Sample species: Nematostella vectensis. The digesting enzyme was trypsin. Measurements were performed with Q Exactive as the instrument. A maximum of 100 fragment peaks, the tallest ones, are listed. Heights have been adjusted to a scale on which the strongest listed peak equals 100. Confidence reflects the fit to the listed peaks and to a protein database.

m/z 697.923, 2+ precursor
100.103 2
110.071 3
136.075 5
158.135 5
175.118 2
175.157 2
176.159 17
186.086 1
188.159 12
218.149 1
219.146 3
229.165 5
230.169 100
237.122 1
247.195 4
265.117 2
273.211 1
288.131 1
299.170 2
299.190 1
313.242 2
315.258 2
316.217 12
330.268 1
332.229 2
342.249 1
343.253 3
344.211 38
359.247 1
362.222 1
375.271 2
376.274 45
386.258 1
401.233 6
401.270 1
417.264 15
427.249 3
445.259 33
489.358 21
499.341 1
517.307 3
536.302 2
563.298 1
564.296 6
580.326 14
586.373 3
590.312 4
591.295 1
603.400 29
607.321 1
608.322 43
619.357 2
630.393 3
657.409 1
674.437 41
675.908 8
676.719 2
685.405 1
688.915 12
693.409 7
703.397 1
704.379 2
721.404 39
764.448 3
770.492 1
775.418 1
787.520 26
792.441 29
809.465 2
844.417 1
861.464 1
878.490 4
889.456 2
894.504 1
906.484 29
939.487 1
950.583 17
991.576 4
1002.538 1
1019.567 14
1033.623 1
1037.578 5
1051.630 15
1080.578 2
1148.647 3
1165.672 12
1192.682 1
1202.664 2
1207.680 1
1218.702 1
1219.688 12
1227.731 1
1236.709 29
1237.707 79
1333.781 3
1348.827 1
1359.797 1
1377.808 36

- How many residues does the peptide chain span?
  Length: 8 residues.

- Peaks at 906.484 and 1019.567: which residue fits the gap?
  The gap equals 113.083 and corresponds to leucine or isoleucine (L/I), which has a residue mass of 113.084.

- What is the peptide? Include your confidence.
  [+229.1629]-NTYLANLK[+229.1629] (0.99)

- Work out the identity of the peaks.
  y1 = 376.274, y2 = 489.358, y3 = 603.400, y4 = 674.437, y5 = 787.520, y6 = 950.583, y7 = 1051.630, b1 = 344.211, b2 = 445.259, b3 = 608.322, b4 = 721.404, b5 = 792.441, b6 = 906.484, b7 = 1019.567, y1-NH3 = 359.247, y3-NH3 = 586.373, y4-NH3 = 657.409, y5-NH3 = 770.492, y7-H2O = 1033.623, b2-H2O = 427.249, b3-H2O = 590.312, b3-NH3 = 591.295, b4-H2O = 703.397, b4-NH3 = 704.379, b5-NH3 = 775.418, b6-NH3 = 889.456, b7-NH3 = 1002.538, a1 = 316.217, a2 = 417.264, a3 = 580.326, a4 = 693.409, a5 = 764.448, a6 = 878.490, a7 = 991.576, precursor-H2O++ = 688.915, AN internal = 186.086, TY-CO internal = 237.122, TY internal = 265.117, LAN internal = 299.170, imm. Y = 136.075, tag ion = 230.169

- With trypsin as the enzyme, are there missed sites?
  Count: 0.

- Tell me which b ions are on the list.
  b1, b2, b3, b4, b5, b6 and b7.

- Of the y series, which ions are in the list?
  y1, y2, y3, y4, y5, y6 and y7.